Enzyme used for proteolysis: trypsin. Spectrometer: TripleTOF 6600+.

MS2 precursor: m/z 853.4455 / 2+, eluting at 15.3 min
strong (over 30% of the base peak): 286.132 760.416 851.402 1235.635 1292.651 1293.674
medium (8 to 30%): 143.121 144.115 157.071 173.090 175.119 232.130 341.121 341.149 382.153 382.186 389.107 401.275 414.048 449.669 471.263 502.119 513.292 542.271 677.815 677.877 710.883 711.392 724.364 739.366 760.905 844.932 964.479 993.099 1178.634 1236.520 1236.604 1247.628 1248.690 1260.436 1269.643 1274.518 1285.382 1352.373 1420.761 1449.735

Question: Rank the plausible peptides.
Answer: ADVKGGTLINYDGQVR (0.99)

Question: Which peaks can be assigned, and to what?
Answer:
y12 1292.651
y7 851.402
y14^2+ 760.416
y11 1235.635
y10 1178.634
b12 1247.628
y13^2+ 710.883
y8 964.479
y13 1420.761
p-17^2+ 844.932
y1 175.119
b5 471.263

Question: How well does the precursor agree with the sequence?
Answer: Theory gives m/z 853.4470; the error is then -1.8 ppm.

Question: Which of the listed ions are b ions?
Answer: b5 and b12.

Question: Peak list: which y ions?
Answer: y1, y7, y8, y10, y11, y12, y13 and y14.